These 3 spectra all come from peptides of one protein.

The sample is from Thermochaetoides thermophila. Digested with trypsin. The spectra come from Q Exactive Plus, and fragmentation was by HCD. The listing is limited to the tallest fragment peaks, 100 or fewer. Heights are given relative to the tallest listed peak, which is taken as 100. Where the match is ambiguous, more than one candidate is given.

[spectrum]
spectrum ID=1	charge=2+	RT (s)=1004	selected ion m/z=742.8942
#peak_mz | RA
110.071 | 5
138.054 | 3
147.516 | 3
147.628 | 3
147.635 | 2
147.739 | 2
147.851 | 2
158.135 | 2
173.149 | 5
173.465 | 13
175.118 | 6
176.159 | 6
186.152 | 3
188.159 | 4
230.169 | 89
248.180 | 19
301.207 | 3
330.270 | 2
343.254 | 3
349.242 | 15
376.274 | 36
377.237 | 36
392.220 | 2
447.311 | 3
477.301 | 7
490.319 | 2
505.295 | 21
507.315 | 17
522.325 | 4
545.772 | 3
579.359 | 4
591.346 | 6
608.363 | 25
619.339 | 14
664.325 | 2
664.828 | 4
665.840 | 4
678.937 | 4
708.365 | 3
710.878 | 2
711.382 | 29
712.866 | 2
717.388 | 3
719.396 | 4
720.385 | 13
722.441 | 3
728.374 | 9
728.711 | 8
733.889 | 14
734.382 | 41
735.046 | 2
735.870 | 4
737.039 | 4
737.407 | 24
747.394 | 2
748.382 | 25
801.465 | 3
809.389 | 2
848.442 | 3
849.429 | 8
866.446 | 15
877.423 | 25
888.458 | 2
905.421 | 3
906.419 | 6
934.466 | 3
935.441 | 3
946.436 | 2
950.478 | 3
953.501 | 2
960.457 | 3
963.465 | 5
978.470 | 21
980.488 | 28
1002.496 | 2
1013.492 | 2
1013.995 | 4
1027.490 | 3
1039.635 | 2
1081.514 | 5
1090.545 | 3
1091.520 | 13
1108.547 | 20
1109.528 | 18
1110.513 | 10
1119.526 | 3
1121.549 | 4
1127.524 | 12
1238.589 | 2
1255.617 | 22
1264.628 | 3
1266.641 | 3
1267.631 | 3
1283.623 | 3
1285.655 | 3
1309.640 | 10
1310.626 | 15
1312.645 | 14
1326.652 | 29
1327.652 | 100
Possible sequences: {"[TMT6plex]-FQNEETMK[TMT6plex]": "99%"}
Peak identities: 230.169 -> tag ion, 349.242 -> a1, 376.274 -> y1, 377.237 -> b1, 477.301 -> a2, 505.295 -> b2, 507.315 -> y2, 545.772 -> y7-H2O++, 591.346 -> a3, 608.363 -> y3, 619.339 -> b3, 719.396 -> y4-H2O, 720.385 -> y4-NH3, 733.889 -> precursor-H2O++, 734.382 -> precursor-NH3++, 737.407 -> y4, 748.382 -> b4, 848.442 -> y5-H2O, 849.429 -> a5, 866.446 -> y5, 877.423 -> b5, 950.478 -> a6, 960.457 -> b6-H2O, 963.465 -> y6-NH3, 978.470 -> b6, 980.488 -> y6, 1090.545 -> y7-H2O, 1108.547 -> y7

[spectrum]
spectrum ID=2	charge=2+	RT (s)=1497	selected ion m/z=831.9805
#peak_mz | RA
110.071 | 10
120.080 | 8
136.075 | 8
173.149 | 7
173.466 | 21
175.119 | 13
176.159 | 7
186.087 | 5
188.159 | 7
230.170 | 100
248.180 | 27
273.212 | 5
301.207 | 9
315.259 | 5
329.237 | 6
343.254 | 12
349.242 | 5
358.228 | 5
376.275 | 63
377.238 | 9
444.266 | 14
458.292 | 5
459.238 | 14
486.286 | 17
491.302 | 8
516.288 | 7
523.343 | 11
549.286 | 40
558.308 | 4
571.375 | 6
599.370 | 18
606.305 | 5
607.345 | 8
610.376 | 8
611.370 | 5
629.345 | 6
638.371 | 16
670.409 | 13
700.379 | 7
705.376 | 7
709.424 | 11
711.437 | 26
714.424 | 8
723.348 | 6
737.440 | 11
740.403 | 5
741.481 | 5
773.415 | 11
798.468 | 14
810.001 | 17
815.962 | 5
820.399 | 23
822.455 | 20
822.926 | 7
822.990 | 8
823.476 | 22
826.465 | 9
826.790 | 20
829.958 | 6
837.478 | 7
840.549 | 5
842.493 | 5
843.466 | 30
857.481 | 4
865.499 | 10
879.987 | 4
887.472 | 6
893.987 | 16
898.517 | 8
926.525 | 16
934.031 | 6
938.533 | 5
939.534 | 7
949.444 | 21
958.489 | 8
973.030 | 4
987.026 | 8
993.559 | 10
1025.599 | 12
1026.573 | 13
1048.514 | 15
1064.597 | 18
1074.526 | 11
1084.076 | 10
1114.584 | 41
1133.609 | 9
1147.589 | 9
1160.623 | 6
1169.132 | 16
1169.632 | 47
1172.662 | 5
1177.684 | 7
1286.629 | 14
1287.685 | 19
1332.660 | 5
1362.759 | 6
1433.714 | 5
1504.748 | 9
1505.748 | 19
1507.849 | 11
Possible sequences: {"[TMT6plex]-AGQLAQQVFDK[TMT6plex]": "99%"}
Peak identities: 120.080 -> immonium F, 230.170 -> tag ion, 273.212 -> a1, 301.207 -> b1, 358.228 -> b2, 376.275 -> y1, 458.292 -> a3, 486.286 -> b3, 491.302 -> y2, 571.375 -> a4, 599.370 -> b4, 638.371 -> y3, 670.409 -> b5, 737.440 -> y4, 798.468 -> b6, 823.476 -> precursor-NH3++, 865.499 -> y5, 926.525 -> b7, 993.559 -> y6, 1025.599 -> b8, 1064.597 -> y7, 1172.662 -> b9, 1177.684 -> y8, 1287.685 -> b10, 1362.759 -> y10

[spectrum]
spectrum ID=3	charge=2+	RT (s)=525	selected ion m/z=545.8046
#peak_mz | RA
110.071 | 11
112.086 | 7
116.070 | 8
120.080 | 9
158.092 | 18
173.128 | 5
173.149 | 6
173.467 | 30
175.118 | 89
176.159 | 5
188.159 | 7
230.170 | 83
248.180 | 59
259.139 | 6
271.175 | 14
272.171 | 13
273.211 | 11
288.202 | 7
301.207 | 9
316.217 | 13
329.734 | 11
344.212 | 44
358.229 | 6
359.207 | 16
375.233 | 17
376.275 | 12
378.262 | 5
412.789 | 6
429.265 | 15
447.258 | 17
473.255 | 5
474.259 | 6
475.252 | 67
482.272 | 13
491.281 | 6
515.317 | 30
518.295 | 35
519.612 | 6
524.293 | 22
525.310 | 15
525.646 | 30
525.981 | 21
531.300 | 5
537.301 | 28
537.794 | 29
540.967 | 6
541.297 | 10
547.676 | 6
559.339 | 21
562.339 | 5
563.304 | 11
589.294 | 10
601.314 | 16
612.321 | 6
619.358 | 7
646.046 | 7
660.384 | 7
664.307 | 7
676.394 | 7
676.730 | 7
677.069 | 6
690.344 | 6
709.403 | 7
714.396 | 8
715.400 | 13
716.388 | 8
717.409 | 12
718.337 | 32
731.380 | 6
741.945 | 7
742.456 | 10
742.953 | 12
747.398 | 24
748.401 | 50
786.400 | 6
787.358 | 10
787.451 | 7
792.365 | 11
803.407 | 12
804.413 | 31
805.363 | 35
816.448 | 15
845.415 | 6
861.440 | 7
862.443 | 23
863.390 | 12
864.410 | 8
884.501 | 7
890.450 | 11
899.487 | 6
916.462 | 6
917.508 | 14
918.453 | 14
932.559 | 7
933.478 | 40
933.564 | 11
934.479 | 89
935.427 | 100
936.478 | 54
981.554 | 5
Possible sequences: {"[TMT6plex]-NPSSTSLR": "95%"}
Peak identities: 112.086 -> immonium R-NH3, 158.092 -> y1-NH3, 175.118 -> y1, 230.170 -> tag ion, 271.175 -> y2-NH3, 288.202 -> y2, 316.217 -> a1, 344.212 -> b1, 375.233 -> y3, 747.398 -> y7, 803.407 -> b6

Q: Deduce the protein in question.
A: Uncharacterized protein (CTHT_0019780, G0S360, Chaetomium thermophilum).

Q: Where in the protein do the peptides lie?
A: AGQLAQQVFDK (310-320), FQNEETMK (519-526), NPSSTSLR (606-613).

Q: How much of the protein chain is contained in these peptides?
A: They cover 3% of the protein, 27 of its 1003 residues.